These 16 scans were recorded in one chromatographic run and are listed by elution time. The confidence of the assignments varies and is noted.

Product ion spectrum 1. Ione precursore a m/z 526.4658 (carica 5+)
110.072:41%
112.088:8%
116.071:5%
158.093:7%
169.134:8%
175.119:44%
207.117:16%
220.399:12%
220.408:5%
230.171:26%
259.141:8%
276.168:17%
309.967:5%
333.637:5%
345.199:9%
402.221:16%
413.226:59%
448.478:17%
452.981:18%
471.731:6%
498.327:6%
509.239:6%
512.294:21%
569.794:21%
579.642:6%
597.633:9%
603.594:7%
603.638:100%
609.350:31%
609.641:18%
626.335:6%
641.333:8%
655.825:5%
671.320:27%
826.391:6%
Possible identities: {"[TMT6plex]-DGPGDDRHSTK[TMT6plex]S[Phospho]DLPVHTR": "40%", "[TMT6plex]-DGPGDDRHS[Phospho]TK[TMT6plex]SDLPVHTR": "35%", "[TMT6plex]-DGPGDDRHST[Phospho]K[TMT6plex]SDLPVHTR": "20%"}
Fragment matches for the first candidate: y3 413.226, y1 175.119, immonium H 110.072, y5 609.350, b5 671.320, whole tag 230.171, y4 512.294, y2 276.168, b2 402.221, y3++ 207.117, b1 345.199, y2-NH3 259.141, immonium R-NH3 112.088, y1-NH3 158.093, b7++ 471.731

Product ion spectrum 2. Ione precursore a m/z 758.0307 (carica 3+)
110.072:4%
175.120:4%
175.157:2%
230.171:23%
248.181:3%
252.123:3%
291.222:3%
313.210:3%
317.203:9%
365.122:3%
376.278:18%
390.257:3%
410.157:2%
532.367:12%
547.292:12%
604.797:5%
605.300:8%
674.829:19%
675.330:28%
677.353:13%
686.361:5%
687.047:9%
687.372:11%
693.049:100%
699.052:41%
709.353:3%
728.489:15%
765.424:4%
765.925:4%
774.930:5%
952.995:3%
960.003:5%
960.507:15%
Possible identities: {"[TMT6plex]-STEPS[Phospho]HSRDAS[Phospho]PVGVK[TMT6plex]": "45%", "[TMT6plex]-STEPSHS[Phospho]RDAS[Phospho]PVGVK[TMT6plex]": "40%", "something else": "15%"}
Fragment matches for the first candidate: whole tag 230.171, y1 376.278, y5 728.489, b3 547.292, y3 532.367, b1 317.203, b9-H3PO4++ 604.797, immonium H 110.072, a2 390.257

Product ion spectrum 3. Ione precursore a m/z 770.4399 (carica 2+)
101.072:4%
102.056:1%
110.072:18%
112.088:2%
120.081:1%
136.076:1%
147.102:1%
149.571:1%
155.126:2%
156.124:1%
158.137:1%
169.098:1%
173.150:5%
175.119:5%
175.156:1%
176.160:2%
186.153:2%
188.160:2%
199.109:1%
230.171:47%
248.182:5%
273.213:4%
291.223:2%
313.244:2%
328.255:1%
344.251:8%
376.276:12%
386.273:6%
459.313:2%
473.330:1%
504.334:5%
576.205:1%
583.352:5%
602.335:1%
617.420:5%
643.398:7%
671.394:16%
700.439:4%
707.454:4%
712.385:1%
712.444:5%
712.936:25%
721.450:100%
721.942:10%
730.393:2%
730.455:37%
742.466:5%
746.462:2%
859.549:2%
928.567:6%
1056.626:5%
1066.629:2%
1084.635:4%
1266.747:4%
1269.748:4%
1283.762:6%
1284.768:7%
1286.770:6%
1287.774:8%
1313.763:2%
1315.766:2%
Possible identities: {"[TMT6plex]-RQS[Phospho]LELQK[TMT6plex]": "99%"}
PTMs: a TMT 6/10/11-plex tag on the N-terminus, phosphorylation on S3 and a TMT 6/10/11-plex tag on K8; Order taken from the database: Q2-S3
Fragment matches: precursor-H3PO4++ 721.450, whole tag 230.171, y1 376.276, b1 386.273, y6-H3PO4 928.567, b3-H3PO4 583.352, y2 504.334, y7-H3PO4 1056.626, y3 617.420, immonium Q 101.072, b7-H3PO4 1066.629, y4 746.462, y5 859.549, immonium R-NH3 112.088, immonium E 102.056

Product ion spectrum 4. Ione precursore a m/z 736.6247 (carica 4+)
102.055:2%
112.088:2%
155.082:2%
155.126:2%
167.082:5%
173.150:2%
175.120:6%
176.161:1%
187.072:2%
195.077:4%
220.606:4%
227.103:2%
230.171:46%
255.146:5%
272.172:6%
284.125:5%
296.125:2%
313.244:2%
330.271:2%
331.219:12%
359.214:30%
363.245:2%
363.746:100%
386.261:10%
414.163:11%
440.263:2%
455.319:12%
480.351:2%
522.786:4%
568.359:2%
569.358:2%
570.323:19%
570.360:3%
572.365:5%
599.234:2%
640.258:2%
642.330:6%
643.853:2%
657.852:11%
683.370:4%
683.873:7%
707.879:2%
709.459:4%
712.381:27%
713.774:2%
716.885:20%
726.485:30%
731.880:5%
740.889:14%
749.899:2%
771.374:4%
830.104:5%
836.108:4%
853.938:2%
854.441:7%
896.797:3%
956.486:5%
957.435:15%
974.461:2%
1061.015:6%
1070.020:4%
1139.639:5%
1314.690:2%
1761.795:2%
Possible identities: {"[TMT6plex]-EPGEEADK[TMT6plex]PS[Phospho]PEPGSGDPK[TMT6plex]PR": "99%"}
PTMs: a TMT 6/10/11-plex tag on the N-terminus, a TMT 6/10/11-plex tag on K8, phosphorylation on S10 and a TMT 6/10/11-plex tag on K19; Order taken from the database: P2-E4, A6-D7, P9-S10, P11-E12, P13-D17, P18-K19
Fragment matches: y4++ 363.746, whole tag 230.171, y4 726.485, b1 359.214, y9++ 570.323, b7 957.435, b10-H3PO4++ 740.889, int. K[TMT6plex]P 455.319, a1 331.219, int. PGSGD 414.163, b8++ 657.852, y11++ isotope 683.873, y2 272.172, y1 175.120, b4 642.330, y2-NH3 255.146, int. PGE 284.125, y9 1139.639, y4-NH3 709.459, y11++ 683.370, b5 771.374, b8 1314.690, int. PGEEAD 599.234, immonium R-NH3 112.088, b12-H3PO4++ 853.938, immonium E 102.055, int. GE 187.072, int. PG 155.082, int. PE 227.103

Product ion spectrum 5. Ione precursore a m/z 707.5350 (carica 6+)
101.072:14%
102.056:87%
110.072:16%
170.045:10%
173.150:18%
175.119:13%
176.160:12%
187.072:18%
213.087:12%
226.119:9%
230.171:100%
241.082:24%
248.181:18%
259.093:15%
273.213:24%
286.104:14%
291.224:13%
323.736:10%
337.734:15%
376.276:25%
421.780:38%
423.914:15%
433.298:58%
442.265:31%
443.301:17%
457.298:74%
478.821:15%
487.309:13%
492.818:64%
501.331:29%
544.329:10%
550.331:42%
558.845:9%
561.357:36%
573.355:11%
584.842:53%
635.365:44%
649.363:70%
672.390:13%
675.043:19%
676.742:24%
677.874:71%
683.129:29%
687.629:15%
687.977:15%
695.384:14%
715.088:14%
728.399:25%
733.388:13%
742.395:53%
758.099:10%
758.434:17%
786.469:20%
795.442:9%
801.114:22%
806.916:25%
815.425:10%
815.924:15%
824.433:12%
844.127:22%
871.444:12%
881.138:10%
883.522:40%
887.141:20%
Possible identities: {"[TMT6plex]-SK[TMT6plex]PAAADS[Phospho]EGEEEEEDTAK[TMT6plex]EK[TMT6plex]EPPQQGK[TMT6plex]": "99%"}
PTMs: a TMT 6/10/11-plex tag on the N-terminus, a TMT 6/10/11-plex tag on K2, phosphorylation on S8, a TMT 6/10/11-plex tag on K19, a TMT 6/10/11-plex tag on K21 and a TMT 6/10/11-plex tag on K28; Order taken from the database: S1-K2, P3-A4, S8-E11, T17-E22, P24-Q25
Fragment matches: whole tag 230.171, immonium E 102.056, b5++ 457.298, b10-H3PO4++ 677.874, b9-H3PO4++ 649.363, b6++ 492.818, y2 433.298, b8-H3PO4++ 584.842, b11-H3PO4++ 742.395, b7++ 550.331, y6 883.522, b4++ 421.780, y3 561.357, y6++ 442.265, b12-H3PO4++ 806.916, y1 376.276, y12+++ 676.742, int. EE-H2O 241.082, y16+++ 844.127, y15+++ 801.114, y5 786.469, y17+++ 887.141, int. AD 187.072, y14+++ isotope 758.434, b2++ 337.734, int. EE 259.093, y13+++ 715.088, immonium Q 101.072, y4-NH3 672.390, int. K[TMT6plex]E 487.309, b13-H3PO4++ 871.444, y3-NH3 544.329, y14+++ 758.099, int. PQ 226.119

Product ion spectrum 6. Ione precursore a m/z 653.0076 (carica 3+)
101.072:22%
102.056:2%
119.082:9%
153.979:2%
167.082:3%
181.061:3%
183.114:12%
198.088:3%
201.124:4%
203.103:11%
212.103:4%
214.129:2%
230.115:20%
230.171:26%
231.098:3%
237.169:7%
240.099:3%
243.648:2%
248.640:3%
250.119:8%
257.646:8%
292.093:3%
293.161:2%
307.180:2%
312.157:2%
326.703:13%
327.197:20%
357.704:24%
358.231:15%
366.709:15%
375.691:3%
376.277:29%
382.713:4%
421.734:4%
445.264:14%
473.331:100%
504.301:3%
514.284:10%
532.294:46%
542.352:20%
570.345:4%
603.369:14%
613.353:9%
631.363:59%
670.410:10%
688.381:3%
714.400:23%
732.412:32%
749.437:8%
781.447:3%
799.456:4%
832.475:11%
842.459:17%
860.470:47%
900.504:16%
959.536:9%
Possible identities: {"[TMT6plex]-QSSVTQVTEQS[Phospho]PK[TMT6plex]": "99%"}
PTMs: a TMT 6/10/11-plex tag on the N-terminus, phosphorylation on S11 and a TMT 6/10/11-plex tag on K13; Order taken from the database: T8-S11
Fragment matches: y2 473.331, b4 631.363, b6 860.470, b3 532.294, b5 732.412, y1 376.277, whole tag 230.171, b5-H2O 714.400, immonium Q 101.072, y3-H3PO4 542.352, int. TQ 230.115, b6-H2O 842.459, y6-H3PO4 900.504, b1 358.231, b2 445.264, a4 603.369, int. VT-H2O 183.114, int. TE-CO 203.103, a6 832.475, y4-H3PO4 670.410, b3-H2O 514.284, b7 959.536, b4-H2O 613.353, y2++ 237.169, int. TQ-H2O 212.103, int. VT 201.124, y5-H3PO4 799.456, a3 504.301, y4-H2O++ 375.691, int. TE 231.098, y3-NH3++ 312.157, immonium E 102.056

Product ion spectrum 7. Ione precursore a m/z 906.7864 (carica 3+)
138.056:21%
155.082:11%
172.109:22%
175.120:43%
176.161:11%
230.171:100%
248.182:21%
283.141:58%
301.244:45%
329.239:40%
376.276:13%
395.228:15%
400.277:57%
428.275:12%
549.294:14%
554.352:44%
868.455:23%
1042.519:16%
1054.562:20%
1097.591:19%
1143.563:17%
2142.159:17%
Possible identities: {"[TMT6plex]-VAPGPSSGC[Carbamidomethyl]TPGQVPGSSALSS[Phospho]PRR": "50%", "[TMT6plex]-VAPGPSSGC[Carbamidomethyl]TPGQVPGSS[Phospho]ALSSPRR": "10%", "[TMT6plex]-VAPGPSSGC[Carbamidomethyl]TPGQVPGS[Phospho]SALSSPRR": "10%", "[TMT6plex]-VAPGPSSGC[Carbamidomethyl]TPGQVPGSSALS[Phospho]SPRR": "10%", "something else": "20%"}
Fragment matches for the first candidate: whole tag 230.171, int. PGQ 283.141, b2 400.277, a1 301.244, b4 554.352, y1 175.120, b1 329.239, b10 1143.563, b9 1042.519, y3 428.275, int. PG 155.082

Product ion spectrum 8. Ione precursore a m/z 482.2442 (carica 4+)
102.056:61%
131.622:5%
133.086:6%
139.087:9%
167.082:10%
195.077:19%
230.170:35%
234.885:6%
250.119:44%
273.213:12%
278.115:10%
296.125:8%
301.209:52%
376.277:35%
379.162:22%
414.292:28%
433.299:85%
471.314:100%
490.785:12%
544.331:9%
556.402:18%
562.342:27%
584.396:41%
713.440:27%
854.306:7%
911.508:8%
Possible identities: {"[TMT6plex]-ALGLEES[Phospho]PEEEGK[TMT6plex]": "99%"}
PTMs: a TMT 6/10/11-plex tag on the N-terminus, phosphorylation on S7 and a TMT 6/10/11-plex tag on K13; Order taken from the database: E6-E10
Fragment matches: b3 471.314, y2 433.299, immonium E 102.056, b1 301.209, b4 584.396, y1 376.277, whole tag 230.170, b2 414.292, y3 562.342, b5 713.440, a4 556.402, a1 273.213, y3-H2O 544.331, b7-H3PO4 911.508

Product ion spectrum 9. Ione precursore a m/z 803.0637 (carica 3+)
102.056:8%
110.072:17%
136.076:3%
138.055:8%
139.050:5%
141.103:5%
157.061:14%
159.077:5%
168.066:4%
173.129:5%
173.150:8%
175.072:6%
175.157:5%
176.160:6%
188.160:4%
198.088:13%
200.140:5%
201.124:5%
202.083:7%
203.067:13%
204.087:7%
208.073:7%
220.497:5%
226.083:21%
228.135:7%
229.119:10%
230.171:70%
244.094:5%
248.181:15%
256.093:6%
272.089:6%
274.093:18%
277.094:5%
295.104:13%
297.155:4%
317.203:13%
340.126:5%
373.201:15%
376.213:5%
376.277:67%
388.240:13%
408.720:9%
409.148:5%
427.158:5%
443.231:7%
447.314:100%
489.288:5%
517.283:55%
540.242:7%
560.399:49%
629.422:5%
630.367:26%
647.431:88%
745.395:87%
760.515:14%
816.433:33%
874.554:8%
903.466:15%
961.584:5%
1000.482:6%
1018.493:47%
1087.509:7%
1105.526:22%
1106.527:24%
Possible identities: {"[TMT6plex]-SAELDASDSSS[Phospho]SSNLSLAK[TMT6plex]": "40%", "[TMT6plex]-SAELDASDSSSS[Phospho]SNLSLAK[TMT6plex]": "30%", "[TMT6plex]-SAELDASDSS[Phospho]SSSNLSLAK[TMT6plex]": "25%", "[TMT6plex]-SAELDASDSSSSS[Phospho]NLSLAK[TMT6plex]": "5%"}
Fragment matches for the first candidate: y2 447.314, y4 647.431, b5 745.395, whole tag 230.171, y1 376.277, b3 517.283, y3 560.399, b8 1018.493, b6 816.433, b4 630.367, b9 isotope 1106.527, b9 1105.526, b7 903.466, y5 760.515, int. SS-H2O 157.061, b2 388.240, int. SD 203.067, b1 317.203, int. LD 229.119, y6 874.554, immonium E 102.056, b9-H2O 1087.509, int. SN 202.083, int. NL 228.135, b8-H2O 1000.482, int. SS 175.072, int. LS-CO 173.129, int. AS 159.077, int. NL-CO 200.140, y4-H2O 629.422, a3 489.288, int. LS 201.124, y7 961.584

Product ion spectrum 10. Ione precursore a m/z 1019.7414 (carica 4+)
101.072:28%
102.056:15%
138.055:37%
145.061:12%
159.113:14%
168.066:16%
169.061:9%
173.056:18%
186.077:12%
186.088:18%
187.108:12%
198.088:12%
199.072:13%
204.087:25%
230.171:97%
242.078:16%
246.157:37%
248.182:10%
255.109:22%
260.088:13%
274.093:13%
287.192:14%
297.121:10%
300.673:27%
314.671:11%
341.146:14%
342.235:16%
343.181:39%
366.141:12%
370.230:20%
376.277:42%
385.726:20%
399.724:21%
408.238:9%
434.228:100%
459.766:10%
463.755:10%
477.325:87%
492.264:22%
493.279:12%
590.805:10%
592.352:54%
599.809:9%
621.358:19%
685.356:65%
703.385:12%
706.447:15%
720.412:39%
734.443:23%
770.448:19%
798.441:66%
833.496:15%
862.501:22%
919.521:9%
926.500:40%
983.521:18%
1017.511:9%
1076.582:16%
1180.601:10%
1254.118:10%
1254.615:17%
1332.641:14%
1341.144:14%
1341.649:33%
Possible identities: {"[TMT6plex]-GM[Oxidation]PPGLQGQSVSSGSSEIK[TMT6plex]S[Phospho]DDEGDENLQDTK[TMT6plex]": "55%", "[TMT6plex]-GM[Oxidation]PPGLQGQSVSSGS[Phospho]SEIK[TMT6plex]SDDEGDENLQDTK[TMT6plex]": "10%", "[TMT6plex]-GM[Oxidation]PPGLQGQSVSSGSS[Phospho]EIK[TMT6plex]SDDEGDENLQDTK[TMT6plex]": "10%", "something else": "25%"}
Fragment matches for the first candidate: b2 434.228, whole tag 230.171, y2 477.325, b6 798.441, b5 685.356, y3 592.352, y1 376.277, b7 926.500, y4 720.412, b22-H2O++ isotope 1341.649, immonium Q 101.072, b6-CH4SO 734.443, b7-CH4SO 862.501, b2-CH4SO 370.230, a6 770.448, b5-CH4SO 621.358, int. QG 186.088, b8 983.521, int. GD 173.056, y19-H3PO4++ isotope 1254.615, y7 1076.582, y5 833.496, immonium E 102.056, int. SV-CO 159.113, b1 287.192, b22-H2O++ 1341.144, y4-NH3 703.385, int. PPGLQ 493.279, int. SG 145.061, int. SV 187.108, y19-H3PO4++ 1254.118, b10-H2O 1180.601, b8-CH4SO 919.521, y14-H3PO4++ 1017.511

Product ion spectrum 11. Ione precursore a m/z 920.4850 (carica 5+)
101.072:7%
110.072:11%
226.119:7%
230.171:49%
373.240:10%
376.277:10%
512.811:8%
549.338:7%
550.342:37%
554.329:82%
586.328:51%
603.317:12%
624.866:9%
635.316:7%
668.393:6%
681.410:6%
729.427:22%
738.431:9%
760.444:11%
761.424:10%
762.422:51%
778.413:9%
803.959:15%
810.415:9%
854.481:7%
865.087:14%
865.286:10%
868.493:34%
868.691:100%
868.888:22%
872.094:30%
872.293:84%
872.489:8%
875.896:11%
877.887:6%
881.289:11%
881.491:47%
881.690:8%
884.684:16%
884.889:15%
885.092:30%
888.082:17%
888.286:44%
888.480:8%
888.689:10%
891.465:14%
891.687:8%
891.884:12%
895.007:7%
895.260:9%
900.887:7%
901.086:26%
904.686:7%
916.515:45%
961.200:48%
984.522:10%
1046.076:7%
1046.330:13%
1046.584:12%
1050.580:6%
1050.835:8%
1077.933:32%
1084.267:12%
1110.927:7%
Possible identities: {"[TMT6plex]-M[Oxidation]NQLLSRT[Phospho]PALS[Phospho]PQRPLTTQQPQSGTLK[TMT6plex]EPDSSK[TMT6plex]": "70%", "[TMT6plex]-M[Oxidation]NQLLS[Phospho]RTPALS[Phospho]PQRPLTTQQPQSGTLK[TMT6plex]EPDSSK[TMT6plex]": "15%", "something else": "15%"}
Fragment matches for the first candidate: b8-H3PO4++ 586.328, y5 762.422, whole tag 230.171, y22+++ 961.200, y13++ 916.515, y3 550.342, precursor-H3PO4^5 isotope 901.086, y11++ 803.959, y6 891.465, y10++ 760.444, y1 376.277, y7++ 624.866, b12-H3PO4++ 810.415, b8++ 635.316, immonium Q 101.072, precursor-H3PO4^5 900.887, y8++ 681.410, b4-CH4SO 668.393

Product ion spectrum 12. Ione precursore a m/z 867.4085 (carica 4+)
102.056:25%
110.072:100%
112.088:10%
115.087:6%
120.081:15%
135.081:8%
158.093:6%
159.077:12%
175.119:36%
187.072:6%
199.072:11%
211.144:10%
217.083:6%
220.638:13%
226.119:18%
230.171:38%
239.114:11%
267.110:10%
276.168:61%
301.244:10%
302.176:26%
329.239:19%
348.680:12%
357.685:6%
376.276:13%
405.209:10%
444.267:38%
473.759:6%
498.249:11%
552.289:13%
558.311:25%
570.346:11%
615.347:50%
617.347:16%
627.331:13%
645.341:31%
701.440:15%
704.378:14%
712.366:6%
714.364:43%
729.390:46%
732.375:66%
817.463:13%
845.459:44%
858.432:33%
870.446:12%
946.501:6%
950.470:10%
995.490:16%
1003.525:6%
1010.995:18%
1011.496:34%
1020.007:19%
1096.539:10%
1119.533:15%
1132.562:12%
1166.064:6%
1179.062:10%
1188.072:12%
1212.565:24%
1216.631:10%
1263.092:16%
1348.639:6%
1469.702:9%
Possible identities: {"[TMT6plex]-VDNSSLTGESEPQTRS[Phospho]PEFTHENPLETR": "75%", "[TMT6plex]-VDNSSLTGESEPQT[Phospho]RSPEFTHENPLETR": "20%", "[TMT6plex]-VDNSSLTGES[Phospho]EPQTRSPEFTHENPLETR": "5%"}
Fragment matches for the first candidate: immonium H 110.072, b5 732.375, y2 276.168, y5 615.347, y6 729.390, b6 845.459, b5-H2O 714.364, b2 444.267, whole tag 230.171, y1 175.119, y17-H3PO4++ isotope 1011.496, y7 858.432, b4 645.341, b3 558.311, immonium E 102.056, b1 329.239, int. PQ 226.119, y17-H3PO4++ 1010.995, y8 995.490, a4 617.347, immonium F 120.081, a5 704.378, b4-H2O 627.331, a6 817.463, int. TG 159.077, b9 1132.562, y8++ 498.249, int. ES-H2O 199.072, int. TH 239.114, a1 301.244, b16-H3PO4++ 950.470, y9 1096.539, immonium R-NH3 112.088, int. PL 211.144, int. HE 267.110, y3 405.209, y12 1469.702, b7 946.501, int. GE 187.072, y1-NH3 158.093, b8 1003.525, int. ES 217.083, y6-NH3 712.366, b11 1348.639

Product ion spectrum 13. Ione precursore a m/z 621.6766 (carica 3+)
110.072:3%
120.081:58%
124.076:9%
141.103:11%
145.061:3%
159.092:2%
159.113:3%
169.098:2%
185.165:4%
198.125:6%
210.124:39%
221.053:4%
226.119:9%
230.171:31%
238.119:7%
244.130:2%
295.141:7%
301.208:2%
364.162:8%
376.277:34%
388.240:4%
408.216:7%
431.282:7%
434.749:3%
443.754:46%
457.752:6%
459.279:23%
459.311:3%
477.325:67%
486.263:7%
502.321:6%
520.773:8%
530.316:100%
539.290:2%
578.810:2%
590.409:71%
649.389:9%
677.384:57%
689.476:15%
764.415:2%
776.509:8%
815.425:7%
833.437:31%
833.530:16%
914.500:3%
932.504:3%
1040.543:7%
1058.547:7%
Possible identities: {"[TMT6plex]-ASAAFSS[Phospho]VGSVITK[TMT6plex]": "95%"}
PTMs: a TMT 6/10/11-plex tag on the N-terminus, phosphorylation on S7 and a TMT 6/10/11-plex tag on K14; Order taken from the database: S7-V8
Fragment matches: b4 530.316, y3 590.409, y2 477.325, immonium F 120.081, b5 677.384, y1 376.277, whole tag 230.171, b7-H3PO4 833.437, b3 459.279, y6 833.530, y4 689.476, a5 649.389, int. VGS-H2O 226.119, y5 776.509, a3 431.282, a4 502.321, b2 388.240, y2-H2O 459.311, b8-H3PO4 932.504, int. GS 145.061, b6 764.415, b1 301.208, int. VGS 244.130

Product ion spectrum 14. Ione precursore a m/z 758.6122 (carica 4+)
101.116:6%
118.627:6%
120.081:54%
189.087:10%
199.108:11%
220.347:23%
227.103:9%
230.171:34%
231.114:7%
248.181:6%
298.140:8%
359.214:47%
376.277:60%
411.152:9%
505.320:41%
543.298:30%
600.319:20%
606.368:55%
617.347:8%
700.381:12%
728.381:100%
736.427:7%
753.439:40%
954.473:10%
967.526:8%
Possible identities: {"[TMT6plex]-EPSGQPEDS[Phospho]PEAETSTLDVFTEK[TMT6plex]": "70%", "[TMT6plex]-EPSGQPEDSPEAETS[Phospho]TLDVFTEK[TMT6plex]": "5%", "[TMT6plex]-EPSGQPEDSPEAETST[Phospho]LDVFTEK[TMT6plex]": "5%", "[TMT6plex]-EPSGQPEDSPEAET[Phospho]STLDVFTEK[TMT6plex]": "5%"}
Fragment matches for the first candidate: b5 728.381, y1 376.277, y3 606.368, immonium F 120.081, b1 359.214, y2 505.320, y4 753.439, whole tag 230.171, b3 543.298, b4 600.319, a5 700.381, int. PE-CO 199.108, b7 954.473, int. TS 189.087, int. PE 227.103, y6 967.526, int. PEA 298.140

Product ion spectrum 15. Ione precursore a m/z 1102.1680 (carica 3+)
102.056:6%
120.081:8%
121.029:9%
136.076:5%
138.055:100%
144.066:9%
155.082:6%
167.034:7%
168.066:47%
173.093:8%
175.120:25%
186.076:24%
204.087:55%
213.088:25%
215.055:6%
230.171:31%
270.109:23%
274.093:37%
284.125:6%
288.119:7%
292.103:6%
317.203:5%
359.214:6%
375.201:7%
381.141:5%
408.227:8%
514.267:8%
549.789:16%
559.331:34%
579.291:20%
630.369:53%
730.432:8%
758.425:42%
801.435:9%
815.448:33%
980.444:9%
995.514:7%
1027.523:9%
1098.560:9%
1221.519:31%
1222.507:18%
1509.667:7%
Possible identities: {"[TMT6plex]-ESLAQGPDAATADELSSLGS[Phospho]DSEANGFAER": "50%", "[TMT6plex]-ESLAQGPDAAT[Phospho]ADELSSLGSDSEANGFAER": "20%", "[TMT6plex]-ESLAQGPDAATADELS[Phospho]SLGSDSEANGFAER": "10%", "[TMT6plex]-ESLAQGPDAATADELSS[Phospho]LGSDSEANGFAER": "5%", "something else": "15%"}
Fragment matches for the first candidate: b4 630.369, b5 758.425, b3 559.331, b6 815.448, y12-H3PO4 1221.519, whole tag 230.171, y1 175.120, int. GPD 270.109, y5 579.291, b8 1027.523, y9 980.444, b9 1098.560, a5 730.432, immonium F 120.081, int. TAD 288.119, y3 375.201, b1 359.214, immonium E 102.056, int. PDA 284.125

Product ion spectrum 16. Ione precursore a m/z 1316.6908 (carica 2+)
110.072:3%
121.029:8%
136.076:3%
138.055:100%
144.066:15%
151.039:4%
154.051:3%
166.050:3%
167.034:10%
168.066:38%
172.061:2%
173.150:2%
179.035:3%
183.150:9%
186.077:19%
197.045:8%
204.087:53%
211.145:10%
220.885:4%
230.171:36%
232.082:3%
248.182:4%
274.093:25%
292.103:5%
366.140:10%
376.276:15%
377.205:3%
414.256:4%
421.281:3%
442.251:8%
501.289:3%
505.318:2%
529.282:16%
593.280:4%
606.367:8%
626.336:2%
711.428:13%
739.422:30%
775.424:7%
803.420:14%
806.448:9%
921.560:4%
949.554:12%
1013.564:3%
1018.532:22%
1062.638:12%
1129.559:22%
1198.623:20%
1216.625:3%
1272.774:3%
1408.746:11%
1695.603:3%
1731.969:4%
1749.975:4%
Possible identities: {"[TMT6plex]-M[Oxidation]ESPIPILPLPT[Phospho]PDAETEK[TMT6plex]": "99%"}
PTMs: a TMT 6/10/11-plex tag on the N-terminus, oxidation on M1, phosphorylation on T12 and a TMT 6/10/11-plex tag on K19; Order taken from the database: E2-S3, P4-I5, P6-I7, L8-T12, P13-D14, A15-E16
Fragment matches: whole tag 230.171, b5-CH4SO 739.422, y7 1018.532, y9-H3PO4 1198.623, b3-CH4SO 529.282, y1 376.276, b5 803.420, b8-CH4SO 1062.638, b7-CH4SO 949.554, y11-H3PO4 1408.746, y5 806.448, y3 606.367, b2-CH4SO 442.251, a5 775.424, y14-H3PO4 1731.969, b3 593.280, b10-CH4SO 1272.774, b1 377.205, b7 1013.564, y2 505.318, b4-CH4SO 626.336

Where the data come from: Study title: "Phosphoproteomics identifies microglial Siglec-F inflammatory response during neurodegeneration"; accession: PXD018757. This one is from Mus musculus. Sample details: method: TMT labelled, phosphopeptide enrichment, LC-MS/MS. Proteolysis: trypsin. Precursor fragmentation: HCD.